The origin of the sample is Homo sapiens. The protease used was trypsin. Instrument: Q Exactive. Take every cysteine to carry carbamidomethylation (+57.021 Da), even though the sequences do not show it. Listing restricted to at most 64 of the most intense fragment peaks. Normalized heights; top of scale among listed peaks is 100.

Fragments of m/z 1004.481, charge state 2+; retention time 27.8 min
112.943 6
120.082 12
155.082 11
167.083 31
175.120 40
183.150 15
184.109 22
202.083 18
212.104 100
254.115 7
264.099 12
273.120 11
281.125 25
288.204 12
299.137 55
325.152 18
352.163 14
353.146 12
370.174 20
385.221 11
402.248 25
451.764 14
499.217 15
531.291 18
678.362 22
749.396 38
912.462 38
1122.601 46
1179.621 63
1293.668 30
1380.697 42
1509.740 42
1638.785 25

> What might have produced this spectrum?
PNSAEESNGPIYAFENLR [firm, 98%]

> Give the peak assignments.
212.10 [b2], 1179.62 [y10], 299.14 [b3], 1122.60 [y9], 1509.74 [y13], 1380.70 [y12], 175.12 [y1], 912.46 [y7], 749.40 [y6], 1293.67 [y11], 402.25 [y3], 1638.79 [y14], 281.13 [b3-H2O], 678.36 [y5], 184.11 [a2], 370.17 [b4], 531.29 [y4], 202.08 [int. NS], 499.22 [b5], 352.16 [b4-H2O], 120.08 [imm(F)], 288.20 [y2], 353.15 [b4-NH3], 273.12 [int. NSA], 385.22 [y3-NH3], 155.08 [int. GP]

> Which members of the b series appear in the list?
b2, b3, b4 and b5.